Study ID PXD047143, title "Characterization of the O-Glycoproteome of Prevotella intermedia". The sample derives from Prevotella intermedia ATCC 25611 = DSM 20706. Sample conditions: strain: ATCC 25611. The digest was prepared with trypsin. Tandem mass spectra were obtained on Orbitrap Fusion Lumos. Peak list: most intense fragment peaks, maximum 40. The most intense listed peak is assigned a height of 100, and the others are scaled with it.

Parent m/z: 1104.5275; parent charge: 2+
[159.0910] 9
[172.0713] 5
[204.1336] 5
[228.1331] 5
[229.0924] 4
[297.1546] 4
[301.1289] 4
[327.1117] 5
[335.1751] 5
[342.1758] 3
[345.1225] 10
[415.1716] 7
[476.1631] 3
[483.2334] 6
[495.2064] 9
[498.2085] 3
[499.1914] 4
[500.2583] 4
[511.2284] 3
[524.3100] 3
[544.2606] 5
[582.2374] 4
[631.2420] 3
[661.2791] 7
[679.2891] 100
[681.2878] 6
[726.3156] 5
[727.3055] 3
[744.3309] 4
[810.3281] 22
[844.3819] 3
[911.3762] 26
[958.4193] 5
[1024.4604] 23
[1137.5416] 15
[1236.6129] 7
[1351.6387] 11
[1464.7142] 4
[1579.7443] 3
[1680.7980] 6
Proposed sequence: INGGWTDIDVIITMPSC[Carbamidomethyl]MGK (confidence 99%)
PTMs: carbamidomethylation on C17 | Elemental formula: C95H154N24O30S3 | Calculated mass: 2207.0425 Da | Error: -0.9 ppm | Intensity explained: 87% | Bonds covered: 16 of 19 | Species: Prevotella intermedia | Neutral mass: 2207.040 Da
Annotation:
159.0910 W immonium
172.0713 internal NG
204.1336 y2
228.1331 b2
229.0924 internal NGG
301.1289 internal GGW
327.1117 internal PSC[Carbamidomethyl]-H2O
335.1751 y3
342.1758 b4
345.1225 internal PSC[Carbamidomethyl]
415.1716 internal NGGW
476.1631 internal MPSC[Carbamidomethyl]
495.2064 y4
511.2284 b5-NH3
582.2374 y5
661.2791 y6-H2O
679.2891 y6
726.3156 b7-H2O
727.3055 b7-NH3
744.3309 b7
810.3281 y7
911.3762 y8
1024.4604 y9
1137.5416 y10
1236.6129 y11
1351.6387 y12
1464.7142 y13
1579.7443 y14
1680.7980 y15